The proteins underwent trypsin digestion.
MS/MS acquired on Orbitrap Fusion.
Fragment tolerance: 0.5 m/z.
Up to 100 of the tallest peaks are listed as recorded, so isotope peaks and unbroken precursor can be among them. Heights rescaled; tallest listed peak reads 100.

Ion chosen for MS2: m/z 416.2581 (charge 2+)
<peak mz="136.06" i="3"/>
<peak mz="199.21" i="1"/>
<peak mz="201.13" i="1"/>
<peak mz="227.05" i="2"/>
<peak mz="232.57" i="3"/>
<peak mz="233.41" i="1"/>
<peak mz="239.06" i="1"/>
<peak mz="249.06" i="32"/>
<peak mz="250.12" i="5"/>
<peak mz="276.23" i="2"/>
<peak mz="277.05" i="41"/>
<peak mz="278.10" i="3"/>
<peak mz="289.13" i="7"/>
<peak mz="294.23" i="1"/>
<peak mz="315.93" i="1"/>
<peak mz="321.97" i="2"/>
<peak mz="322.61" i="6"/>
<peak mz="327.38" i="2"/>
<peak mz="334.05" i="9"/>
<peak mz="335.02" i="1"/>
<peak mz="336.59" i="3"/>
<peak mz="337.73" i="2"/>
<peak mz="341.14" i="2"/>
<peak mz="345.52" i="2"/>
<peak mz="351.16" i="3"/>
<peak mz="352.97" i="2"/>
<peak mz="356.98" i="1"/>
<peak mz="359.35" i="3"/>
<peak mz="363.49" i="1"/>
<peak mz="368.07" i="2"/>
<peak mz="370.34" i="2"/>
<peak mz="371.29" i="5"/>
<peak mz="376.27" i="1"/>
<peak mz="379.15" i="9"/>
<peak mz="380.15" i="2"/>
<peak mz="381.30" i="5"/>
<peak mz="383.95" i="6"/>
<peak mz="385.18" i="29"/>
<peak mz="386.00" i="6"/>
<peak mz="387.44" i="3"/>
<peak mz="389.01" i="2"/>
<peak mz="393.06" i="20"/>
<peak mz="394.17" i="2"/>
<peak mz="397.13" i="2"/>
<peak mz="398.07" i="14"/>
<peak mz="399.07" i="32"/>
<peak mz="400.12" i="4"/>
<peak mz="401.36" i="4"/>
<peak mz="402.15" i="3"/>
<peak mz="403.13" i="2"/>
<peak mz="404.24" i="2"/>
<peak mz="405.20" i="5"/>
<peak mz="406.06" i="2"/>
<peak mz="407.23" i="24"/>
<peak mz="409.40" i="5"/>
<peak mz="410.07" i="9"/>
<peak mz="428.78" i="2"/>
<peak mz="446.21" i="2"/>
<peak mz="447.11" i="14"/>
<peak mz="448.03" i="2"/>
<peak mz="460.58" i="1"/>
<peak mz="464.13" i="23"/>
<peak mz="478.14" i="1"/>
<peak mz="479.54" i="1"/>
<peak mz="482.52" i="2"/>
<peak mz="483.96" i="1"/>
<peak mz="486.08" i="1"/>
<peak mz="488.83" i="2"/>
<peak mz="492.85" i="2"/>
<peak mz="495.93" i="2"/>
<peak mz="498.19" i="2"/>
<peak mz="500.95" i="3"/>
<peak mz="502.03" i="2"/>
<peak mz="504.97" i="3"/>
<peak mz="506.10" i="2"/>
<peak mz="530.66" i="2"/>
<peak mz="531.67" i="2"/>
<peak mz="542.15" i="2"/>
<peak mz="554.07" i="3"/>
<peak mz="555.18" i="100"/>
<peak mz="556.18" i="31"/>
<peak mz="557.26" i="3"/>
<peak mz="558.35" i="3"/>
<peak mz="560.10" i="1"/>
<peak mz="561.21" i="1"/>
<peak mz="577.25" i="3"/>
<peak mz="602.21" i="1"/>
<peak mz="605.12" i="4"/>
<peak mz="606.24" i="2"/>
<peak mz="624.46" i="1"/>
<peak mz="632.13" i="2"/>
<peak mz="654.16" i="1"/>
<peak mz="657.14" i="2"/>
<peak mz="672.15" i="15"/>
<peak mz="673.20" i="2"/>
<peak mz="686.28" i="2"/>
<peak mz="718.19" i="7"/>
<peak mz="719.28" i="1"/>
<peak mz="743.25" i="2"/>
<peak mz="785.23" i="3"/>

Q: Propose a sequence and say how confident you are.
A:
1. LYGLPIR | good, 90%

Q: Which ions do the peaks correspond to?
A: 385.18 [y_3] | 498.19 [y_4] | 555.18 [y_5] | 277.05 [b_2] | 334.05 [b_3] | 447.11 [b_4] | 249.06 [a_2] | 407.23 [precursor-H2O^2] | 386.00 [y_3 isotope] | 448.03 [b_4 isotope] | 556.18 [y_5 isotope]